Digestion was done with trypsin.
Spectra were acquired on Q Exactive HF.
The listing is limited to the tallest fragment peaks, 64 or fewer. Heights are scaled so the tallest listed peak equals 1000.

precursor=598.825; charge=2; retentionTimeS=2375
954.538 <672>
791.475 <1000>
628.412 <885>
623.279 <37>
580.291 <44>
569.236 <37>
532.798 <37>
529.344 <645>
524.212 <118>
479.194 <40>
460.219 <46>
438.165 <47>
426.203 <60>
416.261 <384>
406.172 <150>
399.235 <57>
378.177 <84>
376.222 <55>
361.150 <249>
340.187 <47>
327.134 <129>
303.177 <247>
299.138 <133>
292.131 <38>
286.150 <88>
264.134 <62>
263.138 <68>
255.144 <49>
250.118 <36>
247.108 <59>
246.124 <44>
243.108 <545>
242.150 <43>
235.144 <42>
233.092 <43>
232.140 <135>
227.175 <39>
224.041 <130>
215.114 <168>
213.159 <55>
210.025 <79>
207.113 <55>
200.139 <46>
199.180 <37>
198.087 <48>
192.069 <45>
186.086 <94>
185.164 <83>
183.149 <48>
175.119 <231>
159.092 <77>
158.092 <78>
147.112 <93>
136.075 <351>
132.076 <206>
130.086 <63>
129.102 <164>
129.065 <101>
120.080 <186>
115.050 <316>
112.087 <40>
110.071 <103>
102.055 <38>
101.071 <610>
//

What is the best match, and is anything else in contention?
{"GGQYYVILAGR": "85%", "GGQYYVIIAGR": "15%"}
Mass alone cannot separate the I and L versions.

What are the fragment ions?
imm Q (101.071) | imm R-NH3 (112.087) | b2 (115.050) | int(AG) (129.065) | imm Y (136.075) | y1-NH3 (158.092) | y1 (175.119) | int(VI-CO) (185.164) | int(GQ) (186.086) | int(IL-CO) (199.180) | int(VI) (213.159) | a3 (215.114) | int(IL) (227.175) | y2 (232.140) | int(YV-CO) (235.144) | int(LAG) (242.150) | b3 (243.108) | int(YV) (263.138) | int(QY-CO) (264.134) | y3-NH3 (286.150) | int(QY) (292.131) | int(YY-CO) (299.138) | y3 (303.177) | int(YY) (327.134) | int(YVI) (376.222) | a4 (378.177) | y4-NH3 (399.235) | b4 (406.172) | y4 (416.261) | int(YYV) (426.203) | y5 (529.344) | b5 (569.236) | y6 (628.412) | y7 (791.475) | y8 (954.538)

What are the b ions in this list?
b2, b3, b4 and b5.

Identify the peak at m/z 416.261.
At m/z 416.261 the ion is y4, which denotes the last 4 residues (LAGR), charge 1+.

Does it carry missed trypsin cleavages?
No missed sites.